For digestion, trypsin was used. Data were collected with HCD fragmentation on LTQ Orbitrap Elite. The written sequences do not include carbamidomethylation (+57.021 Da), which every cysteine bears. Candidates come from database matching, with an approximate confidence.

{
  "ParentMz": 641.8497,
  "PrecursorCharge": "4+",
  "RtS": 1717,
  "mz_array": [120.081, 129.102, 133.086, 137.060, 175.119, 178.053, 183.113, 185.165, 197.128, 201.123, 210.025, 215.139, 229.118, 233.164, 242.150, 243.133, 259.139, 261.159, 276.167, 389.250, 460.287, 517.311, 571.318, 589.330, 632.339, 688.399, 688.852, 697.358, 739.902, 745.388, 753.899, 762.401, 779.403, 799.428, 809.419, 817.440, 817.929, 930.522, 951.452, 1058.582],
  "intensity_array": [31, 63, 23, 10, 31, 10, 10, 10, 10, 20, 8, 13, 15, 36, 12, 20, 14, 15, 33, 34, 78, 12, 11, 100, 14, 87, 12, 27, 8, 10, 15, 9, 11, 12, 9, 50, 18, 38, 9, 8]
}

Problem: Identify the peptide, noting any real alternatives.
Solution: LFKQDFGDKINSLQLEVEALTR - 0.99

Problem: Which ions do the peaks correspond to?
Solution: 175.12 (y1+ +R); 276.17 (y2+ +T); 460.29 (y4+ +AL); 589.33 (y5+ +E); 688.40 (y6+ +V); 817.44 (y7+ +E); 930.52 (y8+ +L); 1058.58 (y9+ +Q); 261.16 (b2+ +LF); 389.25 (b3+ +K); 517.31 (b4+ +Q); 632.34 (b5+ +D); 779.40 (b6+ +F); 951.45 (b8+ +GD); 697.36 (b12++); 753.90 (b13++ +L); 817.93 (b14++ +Q); 259.14 (y2-NH3+); 571.32 (y5-H2O+); 799.43 (y7-H2O+); 745.39 (b13-NH3++); 809.42 (b14-NH3++); 233.16 (a2+); 183.11 (internal-SL-H2O); 197.13 (internal-LT-H2O); 201.12 (internal-SL); 215.14 (internal-LT); 229.12 (internal-EV); 242.15 (internal-LQ); 243.13 (internal-LE); 120.08 (Imm-F)

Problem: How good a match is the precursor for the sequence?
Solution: With a calculated m/z of 641.8484, the error comes to +2.0 ppm.